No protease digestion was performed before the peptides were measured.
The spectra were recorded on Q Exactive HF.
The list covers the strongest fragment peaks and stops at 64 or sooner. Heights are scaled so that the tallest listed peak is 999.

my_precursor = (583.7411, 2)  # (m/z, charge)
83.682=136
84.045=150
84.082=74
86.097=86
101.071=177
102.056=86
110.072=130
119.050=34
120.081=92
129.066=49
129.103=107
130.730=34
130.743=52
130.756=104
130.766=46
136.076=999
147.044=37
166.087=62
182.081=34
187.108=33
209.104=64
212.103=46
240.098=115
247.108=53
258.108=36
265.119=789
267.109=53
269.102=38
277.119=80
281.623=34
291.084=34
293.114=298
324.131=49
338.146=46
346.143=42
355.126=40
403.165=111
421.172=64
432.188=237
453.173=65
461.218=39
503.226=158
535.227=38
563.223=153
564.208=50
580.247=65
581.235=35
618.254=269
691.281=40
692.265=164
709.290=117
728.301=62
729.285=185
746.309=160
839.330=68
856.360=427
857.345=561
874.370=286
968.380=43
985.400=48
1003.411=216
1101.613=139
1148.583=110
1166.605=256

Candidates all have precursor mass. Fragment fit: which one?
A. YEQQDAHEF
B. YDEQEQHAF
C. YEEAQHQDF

YEQQDAHEF, labeled A.

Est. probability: 0.99
Explained peaks: 166.087: y1; 432.188: y3; 503.226: y4; 618.254: y5; 746.309: y6; 874.370: y7; 1003.411: y8; 293.114: b2; 421.172: b3; 277.119: y2-H2O; 728.301: y6-H2O; 729.285: y6-NH3; 856.360: y7-H2O; 857.345: y7-NH3; 985.400: y8-H2O; 403.165: b3-H2O; 265.119: a2; 209.104: internal-AH; 240.098: internal-EQ-H2O; 258.108: internal-EQ; 267.109: internal-HE; 324.131: internal-DAH; 338.146: internal-AHE; 453.173: internal-DAHE; 84.045: imm. E-H2O; 101.071: imm. Q; 102.056: imm. E; 110.072: imm. H; 120.081: imm. F; 136.076: imm. Y